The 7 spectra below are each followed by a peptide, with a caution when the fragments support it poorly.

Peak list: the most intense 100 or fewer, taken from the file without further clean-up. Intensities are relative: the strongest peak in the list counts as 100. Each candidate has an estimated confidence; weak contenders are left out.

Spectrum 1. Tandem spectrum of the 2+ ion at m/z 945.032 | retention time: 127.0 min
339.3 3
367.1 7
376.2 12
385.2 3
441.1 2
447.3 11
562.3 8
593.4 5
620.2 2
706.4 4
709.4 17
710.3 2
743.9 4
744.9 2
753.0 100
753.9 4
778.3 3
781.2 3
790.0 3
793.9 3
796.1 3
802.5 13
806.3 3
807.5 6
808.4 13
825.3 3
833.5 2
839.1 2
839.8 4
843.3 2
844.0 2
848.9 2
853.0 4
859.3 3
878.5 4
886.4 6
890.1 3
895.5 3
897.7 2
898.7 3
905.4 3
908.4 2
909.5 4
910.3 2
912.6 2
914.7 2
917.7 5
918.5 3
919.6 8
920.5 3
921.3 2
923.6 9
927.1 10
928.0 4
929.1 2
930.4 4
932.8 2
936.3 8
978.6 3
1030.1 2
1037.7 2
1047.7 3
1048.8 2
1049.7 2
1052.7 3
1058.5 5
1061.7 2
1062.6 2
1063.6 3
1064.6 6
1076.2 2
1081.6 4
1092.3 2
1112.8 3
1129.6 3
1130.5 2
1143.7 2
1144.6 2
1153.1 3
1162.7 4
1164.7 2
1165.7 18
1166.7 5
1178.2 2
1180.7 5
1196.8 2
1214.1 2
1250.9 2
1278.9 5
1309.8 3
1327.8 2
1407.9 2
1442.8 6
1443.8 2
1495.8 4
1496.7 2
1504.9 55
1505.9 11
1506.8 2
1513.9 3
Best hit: ALTVPELTQQVFDAK(+229.16) 99%
Species: Homo sapiens
Stretches of unproven order: P5-E6, T8-Q10
Peak identities: 367.1 b4-18, 376.2 y1, 385.2 b4, 447.3 y2, 562.3 y3, 593.4 b6-18, 706.4 b7-18, 709.4 y4, 710.3 y4 13C, 753.0 y11^2+, 802.5 y12^2+, 807.5 b8-18, 808.4 y5, 853.0 y13^2+, 909.5 y14^2+, 919.6 y6-17, 920.5 y6-17 13C, 936.3 p-18^2+, 1063.6 b10-18, 1081.6 b10, 1162.7 b11-18, 1165.7 y8, 1166.7 y8 13C, 1180.7 b11, 1278.9 y9, 1309.8 b12-18, 1442.8 b13, 1443.8 b13 13C, 1495.8 b14-18, 1504.9 y11, 1505.9 y11 13C, 1513.9 b14

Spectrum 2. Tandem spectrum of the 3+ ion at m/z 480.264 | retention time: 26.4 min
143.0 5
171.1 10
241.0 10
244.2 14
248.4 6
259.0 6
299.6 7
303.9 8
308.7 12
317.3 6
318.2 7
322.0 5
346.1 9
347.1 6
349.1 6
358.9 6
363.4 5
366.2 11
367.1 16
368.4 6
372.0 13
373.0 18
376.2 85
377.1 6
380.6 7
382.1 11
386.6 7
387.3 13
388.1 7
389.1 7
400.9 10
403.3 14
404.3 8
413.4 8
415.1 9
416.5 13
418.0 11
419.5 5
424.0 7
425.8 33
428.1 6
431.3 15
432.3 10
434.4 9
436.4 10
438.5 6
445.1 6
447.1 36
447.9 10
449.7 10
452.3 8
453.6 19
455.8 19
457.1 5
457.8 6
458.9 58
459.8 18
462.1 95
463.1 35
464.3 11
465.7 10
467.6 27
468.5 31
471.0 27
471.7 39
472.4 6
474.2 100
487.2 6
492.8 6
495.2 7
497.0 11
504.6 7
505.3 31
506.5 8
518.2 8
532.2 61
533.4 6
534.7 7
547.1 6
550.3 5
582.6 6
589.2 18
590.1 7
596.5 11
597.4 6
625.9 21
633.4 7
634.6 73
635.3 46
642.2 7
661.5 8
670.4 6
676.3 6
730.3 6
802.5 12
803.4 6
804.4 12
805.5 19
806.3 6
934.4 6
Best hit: VAPHALSEEEK(+229.16) 99%
Species: Homo sapiens
Stretches of unproven order: P3-L6
Peak identities: 171.1 b2, 376.2 y1, 377.1 y1 13C, 387.3 b4-18, 403.3 b8^2+, 425.8 y5^2+, 458.9 b9-18^2+, 505.3 y2, 506.5 y2 13C, 532.2 b10^2+, 589.2 b6, 590.1 b6 13C, 635.3 y9^2+, 670.4 y10^2+, 676.3 b7, 805.5 b8, 806.3 b8 13C, 934.4 b9

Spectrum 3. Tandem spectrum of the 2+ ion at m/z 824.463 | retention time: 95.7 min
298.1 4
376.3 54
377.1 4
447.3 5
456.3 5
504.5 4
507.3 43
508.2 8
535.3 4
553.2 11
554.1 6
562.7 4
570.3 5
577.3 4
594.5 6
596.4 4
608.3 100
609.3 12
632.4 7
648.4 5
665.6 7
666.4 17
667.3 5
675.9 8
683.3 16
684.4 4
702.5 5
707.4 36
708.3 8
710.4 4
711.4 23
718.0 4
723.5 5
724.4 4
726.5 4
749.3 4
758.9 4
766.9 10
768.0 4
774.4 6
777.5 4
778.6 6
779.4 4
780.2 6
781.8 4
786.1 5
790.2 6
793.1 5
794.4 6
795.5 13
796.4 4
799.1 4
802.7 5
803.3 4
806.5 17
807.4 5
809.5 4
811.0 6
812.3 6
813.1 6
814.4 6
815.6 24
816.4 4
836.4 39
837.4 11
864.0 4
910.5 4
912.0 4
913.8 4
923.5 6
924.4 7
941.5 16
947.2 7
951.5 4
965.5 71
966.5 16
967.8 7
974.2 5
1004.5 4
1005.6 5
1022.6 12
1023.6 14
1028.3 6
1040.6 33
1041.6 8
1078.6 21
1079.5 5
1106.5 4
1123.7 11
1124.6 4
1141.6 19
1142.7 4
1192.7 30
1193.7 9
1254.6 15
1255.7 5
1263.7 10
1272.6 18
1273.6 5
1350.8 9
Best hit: LLASANLEEVTMK(+229.16) 99%
Species: Homo sapiens
Stretches of unproven order: none
Peak identities: 298.1 b3, 376.3 y1, 377.1 y1 13C, 456.3 b5, 507.3 y2, 508.2 y2 13C, 553.2 b6-17, 570.3 b6, 608.3 y3, 609.3 y3 13C, 666.4 b7-17, 667.3 b7-17 13C, 683.3 b7, 684.4 b7 13C, 707.4 y4, 708.3 y4 13C, 711.4 y11^2+, 794.4 b8-18, 795.5 b8-17, 796.4 b8-17 13C, 815.6 p-18^2+, 836.4 y5, 837.4 y5 13C, 923.5 b9-18, 924.4 b9-17, 941.5 b9, 965.5 y6, 966.5 y6 13C, 1022.6 b10-18, 1023.6 b10-17, 1040.6 b10, 1041.6 b10 13C, 1078.6 y7, 1079.5 y7 13C, 1123.7 b11-18, 1141.6 b11, 1142.7 b11 13C, 1192.7 y8, 1193.7 y8 13C, 1254.6 b12-18, 1263.7 y9, 1272.6 b12, 1273.6 b12 13C, 1350.8 y10

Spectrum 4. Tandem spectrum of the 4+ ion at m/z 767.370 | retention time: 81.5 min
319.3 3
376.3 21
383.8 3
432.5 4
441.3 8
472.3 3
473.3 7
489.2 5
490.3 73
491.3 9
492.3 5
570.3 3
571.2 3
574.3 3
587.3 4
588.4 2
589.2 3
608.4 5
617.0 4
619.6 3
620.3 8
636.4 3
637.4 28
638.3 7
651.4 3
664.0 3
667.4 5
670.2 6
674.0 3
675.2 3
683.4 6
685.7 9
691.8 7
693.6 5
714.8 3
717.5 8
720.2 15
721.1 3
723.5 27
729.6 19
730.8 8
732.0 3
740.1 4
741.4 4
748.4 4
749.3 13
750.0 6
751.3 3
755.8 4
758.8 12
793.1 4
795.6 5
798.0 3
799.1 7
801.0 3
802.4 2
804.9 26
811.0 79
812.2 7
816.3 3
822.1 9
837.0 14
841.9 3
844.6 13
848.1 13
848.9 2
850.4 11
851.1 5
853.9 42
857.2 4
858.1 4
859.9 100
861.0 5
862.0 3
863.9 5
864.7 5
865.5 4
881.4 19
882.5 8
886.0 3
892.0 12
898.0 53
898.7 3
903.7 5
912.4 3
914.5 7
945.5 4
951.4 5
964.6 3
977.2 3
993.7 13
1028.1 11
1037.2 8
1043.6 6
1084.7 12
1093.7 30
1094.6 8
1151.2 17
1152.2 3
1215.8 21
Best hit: SQEEPK(+229.16)DTFEHDPSESIDEFNK(+229.16) 99%
Species: Homo sapiens
Stretches of unproven order: S1-P5, K6-D7, T8-D12, P13-E15
Peak identities: 376.3 y1, 490.3 y2, 491.3 y2 13C, 571.2 b5, 637.4 y3, 638.3 y3 13C, 729.6 b17^3+, 811.0 b19^3+, 837.0 b12^2+, 859.9 b20^3+, 881.4 y5, 882.5 y5 13C, 898.0 b21^3+, 993.7 b15^2+, 1028.1 b16-18^2+, 1037.2 b16^2+, 1043.6 b7, 1084.7 b17-18^2+, 1093.7 b17^2+, 1151.2 b18^2+, 1215.8 b19^2+

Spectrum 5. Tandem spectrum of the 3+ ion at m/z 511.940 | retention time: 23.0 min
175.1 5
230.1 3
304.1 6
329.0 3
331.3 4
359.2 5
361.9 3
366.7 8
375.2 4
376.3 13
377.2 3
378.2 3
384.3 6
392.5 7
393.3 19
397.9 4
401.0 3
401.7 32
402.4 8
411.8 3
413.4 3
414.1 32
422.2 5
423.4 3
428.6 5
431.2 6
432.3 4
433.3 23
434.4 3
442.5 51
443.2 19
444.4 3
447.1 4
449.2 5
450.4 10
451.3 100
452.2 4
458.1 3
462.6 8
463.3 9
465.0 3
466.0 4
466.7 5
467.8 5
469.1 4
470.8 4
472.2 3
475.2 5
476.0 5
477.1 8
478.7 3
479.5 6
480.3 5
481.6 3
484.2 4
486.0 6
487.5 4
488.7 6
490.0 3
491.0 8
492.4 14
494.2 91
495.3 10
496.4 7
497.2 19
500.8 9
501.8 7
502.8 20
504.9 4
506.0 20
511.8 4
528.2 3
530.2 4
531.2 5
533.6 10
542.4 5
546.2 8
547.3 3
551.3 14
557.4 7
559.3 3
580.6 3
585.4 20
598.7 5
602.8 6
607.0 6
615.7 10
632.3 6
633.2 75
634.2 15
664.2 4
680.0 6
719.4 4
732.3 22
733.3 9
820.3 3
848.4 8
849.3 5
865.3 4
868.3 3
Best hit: K(+229.16)SGGNEVSIEER 80% / (+229.16)-KSGGNEVSIEER 10%
The doubt is over which residue is modified.
Species: Homo sapiens
Peak identities (first sequence): 175.1 y1, 304.1 y2, 401.7 b6^2+, 433.3 y3, 434.4 y3 13C, 442.5 b7-18^2+ or b7-17^2+, 451.3 b7^2+, 506.0 p-18^3+, 546.2 y4, 547.3 y4 13C, 551.3 b9^2+, 559.3 b4, 615.7 b10^2+, 633.2 y5, 634.2 y5 13C, 732.3 y6, 733.3 y6 13C

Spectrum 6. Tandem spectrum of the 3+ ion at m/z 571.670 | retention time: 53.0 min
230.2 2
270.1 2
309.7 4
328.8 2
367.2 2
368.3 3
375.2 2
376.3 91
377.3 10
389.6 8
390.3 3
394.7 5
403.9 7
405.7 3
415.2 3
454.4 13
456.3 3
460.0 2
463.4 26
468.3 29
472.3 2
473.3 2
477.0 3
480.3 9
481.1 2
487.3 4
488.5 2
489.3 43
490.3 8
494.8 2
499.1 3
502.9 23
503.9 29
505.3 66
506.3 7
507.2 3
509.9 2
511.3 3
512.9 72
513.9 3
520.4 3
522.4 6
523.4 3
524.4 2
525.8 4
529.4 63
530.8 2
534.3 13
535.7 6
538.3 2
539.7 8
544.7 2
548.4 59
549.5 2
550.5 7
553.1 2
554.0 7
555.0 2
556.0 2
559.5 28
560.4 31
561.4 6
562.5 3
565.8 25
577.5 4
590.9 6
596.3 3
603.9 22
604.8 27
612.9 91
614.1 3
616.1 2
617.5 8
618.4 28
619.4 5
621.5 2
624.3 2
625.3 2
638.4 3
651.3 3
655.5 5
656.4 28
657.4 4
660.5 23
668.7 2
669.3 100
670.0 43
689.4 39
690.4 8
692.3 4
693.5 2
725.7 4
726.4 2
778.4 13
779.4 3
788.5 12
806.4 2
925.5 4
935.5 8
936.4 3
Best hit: K(+229.16)GGPSPGDVEAIK(+229.16) 95%
Species: Homo sapiens
Stretches of unproven order: K1-G2, G3-S5, P6-G7
Peak identities: 376.3 y1, 405.7 b7^2+, 415.2 b2, 454.4 b8-18^2+ or b3-18, 463.4 b8^2+, 489.3 y2, 490.3 y2 13C, 503.9 b9-18^2+, 512.9 b9^2+, 529.4 y8^2+, 560.4 y3, 561.4 y3 13C, 565.8 p-18^3+, 603.9 b11-18^2+, 612.9 b11^2+, 656.4 b5, 657.4 b5 13C, 660.5 b12-18^2+, 669.3 b12^2+, 689.4 y4, 690.4 y4 13C, 788.5 y5, 925.5 b8

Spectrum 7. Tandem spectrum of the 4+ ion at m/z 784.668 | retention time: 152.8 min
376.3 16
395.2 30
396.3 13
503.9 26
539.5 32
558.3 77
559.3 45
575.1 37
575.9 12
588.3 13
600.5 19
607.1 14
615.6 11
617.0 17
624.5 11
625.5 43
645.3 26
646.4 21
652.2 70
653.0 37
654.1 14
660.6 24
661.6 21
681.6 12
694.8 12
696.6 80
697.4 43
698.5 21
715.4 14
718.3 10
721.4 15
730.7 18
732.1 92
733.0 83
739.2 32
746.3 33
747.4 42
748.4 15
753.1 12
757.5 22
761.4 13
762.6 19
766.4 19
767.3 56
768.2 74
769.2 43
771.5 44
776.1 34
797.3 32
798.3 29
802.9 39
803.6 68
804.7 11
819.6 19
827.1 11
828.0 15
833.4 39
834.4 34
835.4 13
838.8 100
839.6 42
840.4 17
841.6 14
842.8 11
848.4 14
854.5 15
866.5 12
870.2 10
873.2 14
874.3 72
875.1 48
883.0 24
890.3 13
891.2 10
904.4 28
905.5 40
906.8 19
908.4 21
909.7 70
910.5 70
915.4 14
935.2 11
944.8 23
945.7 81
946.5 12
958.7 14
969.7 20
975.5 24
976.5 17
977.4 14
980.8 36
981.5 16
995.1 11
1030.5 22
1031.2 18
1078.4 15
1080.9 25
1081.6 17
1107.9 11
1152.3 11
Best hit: (+229.16)-HLLPTSGAAATAAAAAAAAAAVTAASTSYYGR with an M+1 precursor 99%
Species: Homo sapiens
Stretches of unproven order: H1-A8, V22-T23, Y30-R32
Peak identities: 395.2 y3, 503.9 b8^2+, 539.5 b9^2+, 558.3 y4, 575.1 b10^2+, 625.5 b11^2+, 645.3 y5, 696.6 b13^2+, 732.1 b14^2+, 746.3 y6, 802.9 b16^2+, 833.4 y7, 838.8 b17^2+, 874.3 b18^2+, 904.4 y8, 909.7 b19^2+, 975.5 y9, 976.5 y9 13C, 980.8 b21^2+, 1080.9 b23^2+

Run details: This one is from Homo sapiens. Chemoproteomic target identification for a tau-aggregate clearing compound: SH-SY5Y cells were treated with photoaffinity/alkyne probe compounds with or without excess competitor compound, and probe-labelled proteins were enriched and quantified by TMT multiplexing. The study aims to find the protein targets (e.g. ER thioredoxin-domain proteins) that mediate tau aggregate clearance. Proteins were subjected to digestion with trypsin. Mass spectrometer: Orbitrap Fusion Lumos. Fragmentation method: CID. Fragments were measured at unit resolution, so match them within 0.5 m/z.